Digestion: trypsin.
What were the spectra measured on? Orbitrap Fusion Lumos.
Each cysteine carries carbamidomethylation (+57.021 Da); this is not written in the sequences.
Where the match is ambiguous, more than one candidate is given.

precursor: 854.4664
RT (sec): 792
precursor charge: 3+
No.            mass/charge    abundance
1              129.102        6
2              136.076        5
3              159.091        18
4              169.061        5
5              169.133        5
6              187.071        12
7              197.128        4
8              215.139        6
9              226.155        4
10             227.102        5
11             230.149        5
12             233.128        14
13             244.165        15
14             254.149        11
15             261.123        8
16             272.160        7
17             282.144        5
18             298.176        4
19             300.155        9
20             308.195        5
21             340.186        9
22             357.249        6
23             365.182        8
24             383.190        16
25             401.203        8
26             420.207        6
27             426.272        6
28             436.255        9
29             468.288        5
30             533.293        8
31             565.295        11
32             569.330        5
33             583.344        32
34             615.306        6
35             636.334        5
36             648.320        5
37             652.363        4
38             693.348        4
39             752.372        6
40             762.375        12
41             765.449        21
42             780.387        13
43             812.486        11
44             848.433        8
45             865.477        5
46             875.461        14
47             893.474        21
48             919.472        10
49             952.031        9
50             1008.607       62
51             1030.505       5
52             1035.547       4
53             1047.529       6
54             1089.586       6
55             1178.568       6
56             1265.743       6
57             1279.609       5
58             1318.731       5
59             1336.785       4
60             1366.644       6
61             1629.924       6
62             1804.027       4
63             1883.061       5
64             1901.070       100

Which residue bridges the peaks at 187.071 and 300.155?
That is a gap of 113.084, so it matches leucine or isoleucine (L/I) (residue mass 113.084).

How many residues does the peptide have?
24 residues long.

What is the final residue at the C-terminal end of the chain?
The residue is lysine (K).

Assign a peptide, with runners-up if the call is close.
EGLTPYPPLQEAGSIPVTKPELPK
ID confidence: 0.99
Other candidates: none

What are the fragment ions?
y1-18 129.10; imm Y 136.08; b2-18 169.06; internal PV-28 169.13; b2 187.07; internal PV 197.13; internal LT 215.14; y2-18 226.16; internal PE 227.10; internal TK 230.15; internal PY-28 233.13; y2 244.17; internal PY 261.12; a3 272.16; b3-18 282.14; internal SIP 298.18; b3 300.16; internal PPL 308.20; internal PEL 340.19; y3 357.25; b4-18 383.19; b4 401.20; internal PVTK 426.27; internal PPLQ 436.26; internal PPLQE 565.30; y5 583.34; internal PPLQEA 636.33; internal PVTKPE 652.36; y7 812.49; y9 1008.61; y12 1265.74; b12-17 1279.61; y13 1336.79; y17 1804.03; y18-18 1883.06; y18 1901.07
Probable co-eluting peptide: VGWSTMQASLDLGTDK (2+, m/z 854.91): y4 420.21; y5 533.29; y6 648.32; y8 848.43; y9 919.47; y10 1047.53; y11 1178.57; y13 1366.64